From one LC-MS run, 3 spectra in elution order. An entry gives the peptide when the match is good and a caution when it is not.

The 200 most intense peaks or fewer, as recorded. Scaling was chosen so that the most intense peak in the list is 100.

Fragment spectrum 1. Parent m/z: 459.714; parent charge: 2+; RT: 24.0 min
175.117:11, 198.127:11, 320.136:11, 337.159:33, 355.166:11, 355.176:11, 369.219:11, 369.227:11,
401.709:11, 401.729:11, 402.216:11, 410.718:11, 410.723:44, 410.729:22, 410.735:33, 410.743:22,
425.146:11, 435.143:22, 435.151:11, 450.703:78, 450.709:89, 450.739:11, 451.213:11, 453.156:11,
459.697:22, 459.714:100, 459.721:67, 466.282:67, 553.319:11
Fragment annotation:
175.117 y1
369.227 y3
466.282 y4
553.319 y5
453.156 b4
435.143 b4-H2O
450.709 parent-H2O 2+
459.714 parent 2+
451.213 parent-H2O 2+ isotope
Best match: AM[Oxidation]M[Oxidation]SPPPR - 45%

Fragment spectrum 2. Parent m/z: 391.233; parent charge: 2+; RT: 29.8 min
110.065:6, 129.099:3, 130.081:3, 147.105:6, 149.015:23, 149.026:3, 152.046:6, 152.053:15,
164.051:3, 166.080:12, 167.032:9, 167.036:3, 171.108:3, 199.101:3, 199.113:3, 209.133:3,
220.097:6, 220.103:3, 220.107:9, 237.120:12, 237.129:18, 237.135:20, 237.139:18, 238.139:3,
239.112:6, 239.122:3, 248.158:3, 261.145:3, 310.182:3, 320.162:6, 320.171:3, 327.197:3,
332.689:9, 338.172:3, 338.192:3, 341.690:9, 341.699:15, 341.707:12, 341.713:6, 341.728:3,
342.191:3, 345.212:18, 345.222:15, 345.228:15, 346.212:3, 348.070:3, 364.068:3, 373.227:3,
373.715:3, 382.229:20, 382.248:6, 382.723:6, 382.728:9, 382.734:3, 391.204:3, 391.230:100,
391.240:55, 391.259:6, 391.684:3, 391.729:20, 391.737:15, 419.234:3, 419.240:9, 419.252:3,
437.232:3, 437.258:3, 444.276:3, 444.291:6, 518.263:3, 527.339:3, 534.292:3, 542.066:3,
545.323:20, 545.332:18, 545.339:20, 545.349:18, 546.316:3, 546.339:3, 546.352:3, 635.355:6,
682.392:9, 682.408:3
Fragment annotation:
248.158 y2
345.212 y3
545.332 y5
682.392 y6
341.699 y6 2+
237.135 b2
437.258 b4
635.355 b6
332.689 y6-H2O 2+
320.171 b3-H2O
419.240 b4-H2O
382.229 parent-H2O 2+
382.723 parent-NH3 2+
391.230 parent 2+
238.139 b2 isotope
346.212 y3 isotope
382.728 parent-H2O 2+ isotope
Best match: VHTVPTK - 85%
Calculated monoisotopic mass: 780.4494 Da

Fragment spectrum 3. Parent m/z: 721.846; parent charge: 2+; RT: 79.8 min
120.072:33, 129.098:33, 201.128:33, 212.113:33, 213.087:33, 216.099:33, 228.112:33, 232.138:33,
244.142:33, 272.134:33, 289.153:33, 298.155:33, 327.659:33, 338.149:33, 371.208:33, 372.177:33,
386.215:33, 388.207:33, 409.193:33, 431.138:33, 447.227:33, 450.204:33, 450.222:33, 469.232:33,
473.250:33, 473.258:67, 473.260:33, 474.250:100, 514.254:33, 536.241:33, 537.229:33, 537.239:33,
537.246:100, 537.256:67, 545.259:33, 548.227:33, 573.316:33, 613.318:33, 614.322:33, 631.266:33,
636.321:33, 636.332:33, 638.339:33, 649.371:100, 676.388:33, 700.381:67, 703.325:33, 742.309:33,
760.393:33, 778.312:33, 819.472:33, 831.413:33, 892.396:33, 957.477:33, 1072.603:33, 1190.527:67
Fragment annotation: no assignments
Best match: unidentified

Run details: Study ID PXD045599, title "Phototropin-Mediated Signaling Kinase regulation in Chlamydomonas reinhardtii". The sample was sourced from Chlamydomonas reinhardtii. The proteins underwent trypsin digestion. Instrument used: TripleTOF 5600.